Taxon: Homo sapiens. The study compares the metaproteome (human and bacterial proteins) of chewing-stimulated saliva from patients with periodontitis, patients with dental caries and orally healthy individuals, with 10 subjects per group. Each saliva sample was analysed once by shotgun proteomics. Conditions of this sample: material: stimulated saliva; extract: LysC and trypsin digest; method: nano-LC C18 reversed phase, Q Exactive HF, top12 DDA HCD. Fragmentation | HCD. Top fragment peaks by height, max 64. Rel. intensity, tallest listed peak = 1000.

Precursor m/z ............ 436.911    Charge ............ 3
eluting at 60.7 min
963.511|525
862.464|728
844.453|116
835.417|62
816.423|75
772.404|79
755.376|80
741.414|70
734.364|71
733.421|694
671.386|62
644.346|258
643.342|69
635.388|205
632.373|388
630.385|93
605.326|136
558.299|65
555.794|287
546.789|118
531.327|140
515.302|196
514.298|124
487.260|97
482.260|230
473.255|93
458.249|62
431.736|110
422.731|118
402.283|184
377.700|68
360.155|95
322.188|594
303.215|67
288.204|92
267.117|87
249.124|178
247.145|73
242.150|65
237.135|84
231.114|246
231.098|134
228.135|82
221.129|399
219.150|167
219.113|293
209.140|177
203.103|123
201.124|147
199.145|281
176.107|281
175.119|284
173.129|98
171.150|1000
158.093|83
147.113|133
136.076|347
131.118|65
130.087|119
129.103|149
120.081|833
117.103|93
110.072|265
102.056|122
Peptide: VVFTETTEVRK
Confidence: 99%
Other candidates: none
Formula: C58H97N15O19 | Theoretical neutral mass: 1307.7085 Da | Explained intensity: 63% | Bonds covered: 10 of 10 | Protein: Ubiquitin-like modifier-activating enzyme 6 (UBA6, A0AVT1) | Observed mass: 1307.711 Da | Stretches of unproven order: none
Assigned peaks:
147.113: y1 +K
303.215: y2 +R
402.283: y3 +V
531.327: y4 +E
632.373: y5 +T
733.421: y6 +T
862.464: y7 +E
431.736: y7++
963.511: y8 +T
482.260: y8++
555.794: y9++ +F
605.326: y10++ +V
199.145: b2 +VV
129.103: y1-H2O
130.087: y1-NH3
514.298: y4-NH3
844.453: y7-H2O
422.731: y7-H2O++
473.255: y8-H2O++
546.789: y9-H2O++
558.299: b5-H2O
171.150: a2
203.103: int(TT)
219.150: int(VF-CO)
221.129: int(FT-CO)
231.098: int(TE)
231.114: int(FT-H2O)
247.145: int(VF)
249.124: int(FT)
102.056: imm(E)
120.081: imm(F)